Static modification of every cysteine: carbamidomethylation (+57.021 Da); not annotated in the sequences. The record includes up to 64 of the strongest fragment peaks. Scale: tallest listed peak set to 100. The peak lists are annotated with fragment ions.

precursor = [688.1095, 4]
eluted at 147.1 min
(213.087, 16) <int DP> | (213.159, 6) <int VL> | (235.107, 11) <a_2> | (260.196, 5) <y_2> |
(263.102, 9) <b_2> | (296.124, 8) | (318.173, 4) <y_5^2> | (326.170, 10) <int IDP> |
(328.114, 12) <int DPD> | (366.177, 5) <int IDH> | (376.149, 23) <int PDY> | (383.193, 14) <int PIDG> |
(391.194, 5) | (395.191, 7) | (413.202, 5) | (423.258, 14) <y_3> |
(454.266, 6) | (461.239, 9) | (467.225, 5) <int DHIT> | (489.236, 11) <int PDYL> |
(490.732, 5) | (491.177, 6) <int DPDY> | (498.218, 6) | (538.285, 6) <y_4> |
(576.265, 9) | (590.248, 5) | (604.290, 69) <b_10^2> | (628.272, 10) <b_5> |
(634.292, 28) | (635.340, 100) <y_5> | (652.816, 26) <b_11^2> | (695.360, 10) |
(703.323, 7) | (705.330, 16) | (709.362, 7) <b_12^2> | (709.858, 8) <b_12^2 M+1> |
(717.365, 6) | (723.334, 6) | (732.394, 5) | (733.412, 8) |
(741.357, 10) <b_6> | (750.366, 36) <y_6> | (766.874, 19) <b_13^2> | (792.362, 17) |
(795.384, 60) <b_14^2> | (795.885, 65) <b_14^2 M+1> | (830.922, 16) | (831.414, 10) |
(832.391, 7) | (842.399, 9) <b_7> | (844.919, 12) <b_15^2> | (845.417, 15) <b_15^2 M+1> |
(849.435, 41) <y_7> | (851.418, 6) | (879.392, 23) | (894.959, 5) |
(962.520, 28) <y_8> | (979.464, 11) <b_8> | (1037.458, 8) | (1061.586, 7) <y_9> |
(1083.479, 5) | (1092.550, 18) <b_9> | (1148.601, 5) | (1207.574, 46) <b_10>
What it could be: {"DFIDHITHIDPIDGVVLVDPDYLK": "99%"}
PTMs: none | Formula: C127H193N29O39 | Calculated mass: 2748.4010 Da | Precursor error: +2.9 ppm | Cleavages seen: 19 of 23 | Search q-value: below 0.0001 | Source protein: ARRB (MEDL_37092, A0A8S3SZS6) | Protein's organism: Mytilus edulis | Measured neutral mass: 2748.409 Da

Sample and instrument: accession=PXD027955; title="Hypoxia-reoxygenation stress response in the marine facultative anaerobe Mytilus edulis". The biological material was derived from Mytilus edulis. Experimental condition: material: digestive gland mitochondria; extract: phosphoprotein enrichment; treatment: hypoxia-reoxygenation (10 min anoxia, 15 min reoxygenation). The peptides come from proteins digested with trypsin. Acquisition was done on Q Exactive.